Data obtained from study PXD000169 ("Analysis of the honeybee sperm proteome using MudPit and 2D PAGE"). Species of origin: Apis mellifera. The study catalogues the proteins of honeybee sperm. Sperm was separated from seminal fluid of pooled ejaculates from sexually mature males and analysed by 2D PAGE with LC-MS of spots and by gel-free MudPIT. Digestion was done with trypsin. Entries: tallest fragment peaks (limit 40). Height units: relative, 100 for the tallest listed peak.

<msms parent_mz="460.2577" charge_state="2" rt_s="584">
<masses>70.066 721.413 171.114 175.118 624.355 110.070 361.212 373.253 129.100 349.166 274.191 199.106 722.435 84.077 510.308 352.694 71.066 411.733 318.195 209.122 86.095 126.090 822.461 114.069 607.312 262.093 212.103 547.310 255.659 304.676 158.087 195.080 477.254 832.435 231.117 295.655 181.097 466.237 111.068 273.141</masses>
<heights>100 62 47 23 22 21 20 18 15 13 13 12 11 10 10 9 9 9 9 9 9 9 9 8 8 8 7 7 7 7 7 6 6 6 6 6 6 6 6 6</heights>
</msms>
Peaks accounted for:
P immonium 70.066
y(6)+ 721.413
a(2)+ 171.114
y(1)+ 175.118
y(5)+ 624.355
H immonium 110.070
y(6)++ 361.212
y(3)+ 373.253
PNH internal 349.166
y(2)+ 274.191
b(2)+ 199.106
y(4)+ 510.308
y(6)-NH3++ 352.694
y(7)++ 411.733
y(7)+ 822.461
y(5)-NH3+ 607.312
PN internal 212.103
y(4)++ 255.659
y(1)-NH3+ 158.087
b(2)-H2O+ 181.097
Proposed sequence: PTPNHVVR
Match probability: 0.99
Competing matches: nothing close
Chemical formula: C40H66N14O11
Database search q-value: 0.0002
Protein match: Ornithine aminotransferase, mitochondrial (410582, A0A7M7IW91)
Residues: 454-461
Taxon: Apis mellifera
Residues whose order the peaks leave open: none